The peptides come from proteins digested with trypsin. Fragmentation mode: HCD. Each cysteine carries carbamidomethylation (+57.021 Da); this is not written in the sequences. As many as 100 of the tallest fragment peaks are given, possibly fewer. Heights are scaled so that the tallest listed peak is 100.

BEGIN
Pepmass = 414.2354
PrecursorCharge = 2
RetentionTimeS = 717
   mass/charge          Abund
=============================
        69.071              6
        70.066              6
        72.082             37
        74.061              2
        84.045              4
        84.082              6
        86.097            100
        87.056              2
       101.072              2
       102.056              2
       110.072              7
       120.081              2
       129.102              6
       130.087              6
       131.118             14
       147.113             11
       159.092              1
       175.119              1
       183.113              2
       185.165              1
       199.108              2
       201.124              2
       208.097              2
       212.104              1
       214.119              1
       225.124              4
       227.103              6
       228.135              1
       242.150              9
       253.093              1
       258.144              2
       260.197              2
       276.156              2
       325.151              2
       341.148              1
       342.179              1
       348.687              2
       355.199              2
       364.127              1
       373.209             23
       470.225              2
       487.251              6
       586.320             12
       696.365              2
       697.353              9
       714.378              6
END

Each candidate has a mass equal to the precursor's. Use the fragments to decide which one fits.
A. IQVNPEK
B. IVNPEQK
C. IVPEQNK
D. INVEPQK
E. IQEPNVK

Answer: A
The b and y ion matches total 7 for A, 2 for B, 2 for C, 3 for D and 4 for E.

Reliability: 0.99
Peak annotations: 70.066 immonium P, 72.082 immonium V, 84.045 immonium E-H2O, 84.082 immonium K-NH3, 86.097 immonium L/I, 87.056 immonium N, 101.072 immonium Q, 102.056 immonium E, 129.102 y1-H2O, 130.087 y1-NH3, 147.113 y1, 199.108 PE-CO internal, 212.104 NP internal, 214.119 VN internal, 225.124 b2-NH3, 227.103 PE internal, 228.135 QV internal, 242.150 b2, 258.144 y2-H2O, 276.156 y2, 341.148 NPE internal, 342.179 QVN internal, 348.687 y6-H2O++, 355.199 y3-H2O, 373.209 y3, 470.225 y4-NH3, 487.251 y4, 586.320 y5, 696.365 y6-H2O, 697.353 y6-NH3, 714.378 y6